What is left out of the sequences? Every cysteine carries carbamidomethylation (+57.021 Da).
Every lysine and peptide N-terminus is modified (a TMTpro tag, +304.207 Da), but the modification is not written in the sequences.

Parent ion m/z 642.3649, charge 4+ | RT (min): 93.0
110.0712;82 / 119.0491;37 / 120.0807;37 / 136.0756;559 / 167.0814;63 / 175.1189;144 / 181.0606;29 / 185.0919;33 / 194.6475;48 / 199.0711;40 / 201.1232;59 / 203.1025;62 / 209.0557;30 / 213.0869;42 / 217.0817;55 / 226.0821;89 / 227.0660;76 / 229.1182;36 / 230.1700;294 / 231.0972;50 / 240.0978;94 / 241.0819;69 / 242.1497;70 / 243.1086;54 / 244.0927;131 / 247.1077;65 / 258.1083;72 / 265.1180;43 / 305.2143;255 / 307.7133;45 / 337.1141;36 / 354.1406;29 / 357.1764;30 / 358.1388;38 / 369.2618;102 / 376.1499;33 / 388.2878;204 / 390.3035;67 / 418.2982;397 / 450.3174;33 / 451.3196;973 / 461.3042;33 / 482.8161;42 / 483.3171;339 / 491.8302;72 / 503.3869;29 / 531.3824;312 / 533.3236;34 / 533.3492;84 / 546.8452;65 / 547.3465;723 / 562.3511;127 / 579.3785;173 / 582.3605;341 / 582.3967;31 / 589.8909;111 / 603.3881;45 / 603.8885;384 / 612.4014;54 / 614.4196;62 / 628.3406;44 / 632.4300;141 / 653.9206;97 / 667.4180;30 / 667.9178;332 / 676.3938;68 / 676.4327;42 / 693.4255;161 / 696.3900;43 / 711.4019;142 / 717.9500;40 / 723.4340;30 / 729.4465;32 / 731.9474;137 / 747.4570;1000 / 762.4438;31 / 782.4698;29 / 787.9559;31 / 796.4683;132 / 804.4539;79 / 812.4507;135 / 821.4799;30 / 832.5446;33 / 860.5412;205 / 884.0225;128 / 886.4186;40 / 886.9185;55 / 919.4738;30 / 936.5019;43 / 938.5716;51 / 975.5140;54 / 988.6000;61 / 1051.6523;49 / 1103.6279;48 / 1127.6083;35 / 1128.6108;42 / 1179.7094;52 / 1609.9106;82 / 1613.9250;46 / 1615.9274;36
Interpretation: KVEQLQQEYTEMK
ID confidence: high, 99%
Modifications: only the fixed ones; Chemical formula: C95[13C]21H191N21[15N]6O34S; Explained intensity: 40%; Taxon: Homo sapiens; Precursor neutral mass: 2565.430 Da
Annotated peaks: 136.0756 Imm-Y | 305.2143 cleaved tag | 357.1764 int. VEQ | 369.2618 b1^2 | 451.3196 y1 | 483.3171 b3^2 | 547.3465 b4^2 | 582.3605 y2 | 603.8885 b5^2 | 667.9178 b6^2 | 711.4019 y3 | 723.4340 b7-17^2 | 731.9474 b7^2 | 787.9559 b8-17^2 | 796.4683 b8^2 | 812.4507 y4 | 975.5140 y5
Probable co-eluting peptide: LITDLQDQNQK, 3+, precursor 642.04. Ions: 531.3824 b2 | 579.3785 y2 | 632.4300 b3 | 693.4255 y3 | 747.4570 b4 | 821.4799 y4 | 860.5412 b5 | 936.5019 y5 | 988.6000 b6 | 1103.6279 b7

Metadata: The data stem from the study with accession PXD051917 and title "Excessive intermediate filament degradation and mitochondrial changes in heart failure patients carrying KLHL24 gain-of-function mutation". Sample species: Homo sapiens. Enzyme used for proteolysis: trypsin. Which instrument and fragmentation? Orbitrap Exploris 480 and HCD.